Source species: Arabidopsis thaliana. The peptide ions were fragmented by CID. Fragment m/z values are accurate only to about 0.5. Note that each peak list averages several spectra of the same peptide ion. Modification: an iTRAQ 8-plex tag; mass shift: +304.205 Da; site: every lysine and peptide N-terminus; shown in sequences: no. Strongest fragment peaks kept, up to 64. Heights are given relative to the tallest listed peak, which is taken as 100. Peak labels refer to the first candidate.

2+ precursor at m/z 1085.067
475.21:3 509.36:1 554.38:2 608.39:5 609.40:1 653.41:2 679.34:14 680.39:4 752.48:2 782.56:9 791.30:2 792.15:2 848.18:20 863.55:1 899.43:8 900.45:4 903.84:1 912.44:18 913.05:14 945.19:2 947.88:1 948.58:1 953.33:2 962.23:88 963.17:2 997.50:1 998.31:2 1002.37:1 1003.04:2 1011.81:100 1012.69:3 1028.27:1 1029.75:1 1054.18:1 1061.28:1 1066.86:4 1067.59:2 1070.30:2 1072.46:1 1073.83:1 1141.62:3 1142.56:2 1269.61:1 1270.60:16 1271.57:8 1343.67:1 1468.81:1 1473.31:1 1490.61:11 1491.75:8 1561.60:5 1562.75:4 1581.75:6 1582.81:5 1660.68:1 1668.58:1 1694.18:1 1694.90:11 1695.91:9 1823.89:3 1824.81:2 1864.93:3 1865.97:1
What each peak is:
ion	m/z
b9	1270.60
b4	679.34
y13	1490.61
b13	1694.90
b13 13C	1695.91
b9 13C	1271.57
y8	899.43
y13 13C	1491.75
b12	1581.75
b3	608.39
y14	1561.60
b12 13C	1582.81
b4 13C	680.39
y14 13C	1562.75
y8 13C	900.45
y4	475.21
b8	1141.62
b14	1823.89
b8 13C	1142.56
b14 13C	1824.81
b3 13C	609.40
Best hit: GFVAPSDYEPTLIEVVE 99%
Matched intensity: 30%; Backbone bonds with an ion: 7 of 16; Species: Arabidopsis thaliana; Order not shown by the fragments: G1-V3, P5-Y8, P10-L12, V15-E17